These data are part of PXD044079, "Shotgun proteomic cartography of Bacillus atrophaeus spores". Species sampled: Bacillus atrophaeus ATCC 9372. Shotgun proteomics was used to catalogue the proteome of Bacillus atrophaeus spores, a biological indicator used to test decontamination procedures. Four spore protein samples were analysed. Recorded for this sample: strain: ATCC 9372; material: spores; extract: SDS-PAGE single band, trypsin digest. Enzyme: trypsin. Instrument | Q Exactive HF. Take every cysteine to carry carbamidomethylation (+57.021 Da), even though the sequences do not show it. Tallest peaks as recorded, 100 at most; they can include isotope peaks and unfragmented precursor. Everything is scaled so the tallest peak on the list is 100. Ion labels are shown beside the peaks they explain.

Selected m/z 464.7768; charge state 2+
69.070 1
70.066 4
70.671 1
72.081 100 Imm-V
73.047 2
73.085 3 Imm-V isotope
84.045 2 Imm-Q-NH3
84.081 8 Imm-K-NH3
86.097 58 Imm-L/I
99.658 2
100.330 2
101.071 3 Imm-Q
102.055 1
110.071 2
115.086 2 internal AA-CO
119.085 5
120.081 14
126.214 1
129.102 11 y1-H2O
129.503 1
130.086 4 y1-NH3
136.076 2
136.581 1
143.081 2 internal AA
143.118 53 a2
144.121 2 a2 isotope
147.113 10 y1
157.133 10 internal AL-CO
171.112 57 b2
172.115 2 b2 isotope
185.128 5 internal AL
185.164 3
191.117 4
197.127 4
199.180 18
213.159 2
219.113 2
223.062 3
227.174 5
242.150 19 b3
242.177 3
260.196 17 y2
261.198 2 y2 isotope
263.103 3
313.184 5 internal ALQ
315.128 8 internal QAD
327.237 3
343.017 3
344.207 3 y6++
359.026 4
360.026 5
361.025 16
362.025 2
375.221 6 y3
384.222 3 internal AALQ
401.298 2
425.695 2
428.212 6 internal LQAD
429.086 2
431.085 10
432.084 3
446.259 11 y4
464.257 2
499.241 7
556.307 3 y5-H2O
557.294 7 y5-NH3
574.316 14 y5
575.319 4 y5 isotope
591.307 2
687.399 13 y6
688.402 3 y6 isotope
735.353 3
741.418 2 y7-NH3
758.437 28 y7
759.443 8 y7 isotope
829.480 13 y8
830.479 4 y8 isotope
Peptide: VAALQADLK - 99%
Chemical formula: C41H73N11O13
Mass error: +0.1 ppm
Matched intensity: 77%
Backbone bonds with an ion: 8 of 8
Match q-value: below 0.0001
From protein: Alanine--tRNA ligase (alaS, A0ABN3ZBS1)
Protein's organism: Bacillus atrophaeus
Measured neutral mass: 927.539 Da